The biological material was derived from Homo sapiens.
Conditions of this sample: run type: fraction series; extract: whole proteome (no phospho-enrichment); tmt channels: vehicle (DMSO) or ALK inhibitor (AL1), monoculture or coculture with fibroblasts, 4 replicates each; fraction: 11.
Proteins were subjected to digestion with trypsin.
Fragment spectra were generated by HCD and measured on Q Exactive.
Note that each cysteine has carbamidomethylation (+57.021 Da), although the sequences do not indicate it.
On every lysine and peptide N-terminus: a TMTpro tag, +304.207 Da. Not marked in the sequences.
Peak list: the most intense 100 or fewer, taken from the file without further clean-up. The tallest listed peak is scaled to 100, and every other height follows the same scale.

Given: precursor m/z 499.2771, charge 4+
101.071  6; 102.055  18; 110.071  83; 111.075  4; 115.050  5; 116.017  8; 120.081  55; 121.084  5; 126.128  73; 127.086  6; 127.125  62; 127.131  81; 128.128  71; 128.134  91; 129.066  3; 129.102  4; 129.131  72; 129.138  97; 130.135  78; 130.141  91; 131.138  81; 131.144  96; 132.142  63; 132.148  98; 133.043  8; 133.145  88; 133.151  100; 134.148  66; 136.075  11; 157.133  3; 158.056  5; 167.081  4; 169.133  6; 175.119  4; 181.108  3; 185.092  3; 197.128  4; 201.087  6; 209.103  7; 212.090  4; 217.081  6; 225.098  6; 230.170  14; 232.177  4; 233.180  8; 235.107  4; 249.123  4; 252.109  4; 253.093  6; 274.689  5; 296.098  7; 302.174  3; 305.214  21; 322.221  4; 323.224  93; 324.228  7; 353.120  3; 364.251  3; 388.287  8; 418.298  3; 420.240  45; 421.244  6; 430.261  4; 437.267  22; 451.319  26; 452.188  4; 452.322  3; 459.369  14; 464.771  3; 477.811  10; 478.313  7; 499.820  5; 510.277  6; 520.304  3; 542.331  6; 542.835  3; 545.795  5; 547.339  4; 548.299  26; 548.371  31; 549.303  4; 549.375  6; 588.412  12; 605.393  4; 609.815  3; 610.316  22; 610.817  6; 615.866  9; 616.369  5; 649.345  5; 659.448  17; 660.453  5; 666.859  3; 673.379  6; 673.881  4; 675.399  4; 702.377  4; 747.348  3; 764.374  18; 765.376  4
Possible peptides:
1. DQTDFEHRIPK - 0.99
PTMs: only the fixed ones
Formula: C76[13C]14H142N20[15N]4O26
Mass error: -4.3 ppm
Intensity explained: 80%
Cleavages seen: 8 of 10
Protein: ATP-dependent 6-phosphofructokinase, muscle type (PFKM, P08237)
Position in protein: 728-738
Protein's organism: Homo sapiens
Measured neutral mass: 1993.079 Da
Order not fixed by the main ion series: H7-I9
Assignments: y(1) 451.32 | y(2) 548.37 | y(2)++ 274.69 | y(5)++ 477.81 | y(6)++ 542.33 | y(7)++ 615.87 | y(8)++ 673.38 | b(1) 420.24 | b(2) 548.30 | b(3) 649.35 | b(4) 764.37 | b(4)-NH3 747.35 | a(2) 520.30 | int TD 217.08 | immonium Q 101.07 | immonium E 102.06 | immonium H 110.07 | immonium F 120.08 | cleaved tag 305.21 | tag reporter 126.13 | tag reporter 127.13 | tag reporter 127.13 | tag reporter 128.13 | tag reporter 128.13 | tag reporter 129.13 | tag reporter 129.14 | tag reporter 130.14 | tag reporter 130.14 | tag reporter 131.14 | tag reporter 131.14 | tag reporter 132.14 | tag reporter 132.15 | tag reporter 133.15 | tag reporter 133.15 | tag reporter 134.15 | immonium H isotope 111.08 | immonium F isotope 121.08 | b(1) isotope 421.24 | y(1) isotope 452.32 | y(5)++ isotope 478.31 | y(6)++ isotope 542.84 | b(2) isotope 549.30 | y(2) isotope 549.38 | y(7)++ isotope 616.37 | y(8)++ isotope 673.88 | b(4) isotope 765.38